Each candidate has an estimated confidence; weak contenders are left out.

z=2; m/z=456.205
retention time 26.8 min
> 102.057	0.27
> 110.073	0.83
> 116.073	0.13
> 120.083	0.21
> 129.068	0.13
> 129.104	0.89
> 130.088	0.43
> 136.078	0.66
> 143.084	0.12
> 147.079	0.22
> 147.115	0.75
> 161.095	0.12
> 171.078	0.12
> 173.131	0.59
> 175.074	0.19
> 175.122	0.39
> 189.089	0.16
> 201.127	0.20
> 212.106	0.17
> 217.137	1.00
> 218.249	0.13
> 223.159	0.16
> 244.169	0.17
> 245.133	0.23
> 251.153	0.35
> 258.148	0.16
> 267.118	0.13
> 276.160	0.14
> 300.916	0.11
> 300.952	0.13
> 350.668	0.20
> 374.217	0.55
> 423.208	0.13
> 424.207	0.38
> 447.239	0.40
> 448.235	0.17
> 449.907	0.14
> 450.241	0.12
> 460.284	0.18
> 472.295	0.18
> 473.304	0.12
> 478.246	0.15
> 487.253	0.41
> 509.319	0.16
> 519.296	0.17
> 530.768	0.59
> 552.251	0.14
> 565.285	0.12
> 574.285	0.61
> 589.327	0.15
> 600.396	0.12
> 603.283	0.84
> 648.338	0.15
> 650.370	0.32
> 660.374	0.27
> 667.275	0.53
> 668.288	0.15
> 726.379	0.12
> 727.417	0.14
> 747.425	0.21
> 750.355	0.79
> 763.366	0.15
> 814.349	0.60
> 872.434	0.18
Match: PFDETM[+15.9949]R
Estimated confidence: 0.85
Modified residues: oxidation on M6 | Elemental formula: C38H58N10O14S | Cleavages seen: 5 of 6 | Neutral mass: 910.395 Da | Stretches of unproven order: T5-M6
Annotation: {"immonium E": 102.057, "immonium F": 120.083, "y1": 175.122, "a2": 217.137, "b2": 245.133, "y3": 423.208, "parent-64^2": 424.207, "y4": 552.251, "y5-64": 603.283, "y5": 667.275, "y6-64": 750.355, "y6": 814.349}

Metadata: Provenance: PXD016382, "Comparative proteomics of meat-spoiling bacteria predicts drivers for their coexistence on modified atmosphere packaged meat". Sample details: material: bacterial cells; medium: meat simulation medium; time: exponential growth phase. The proteins were cleaved with trypsin. How were the spectra acquired? On Q Exactive HF-X, using HCD.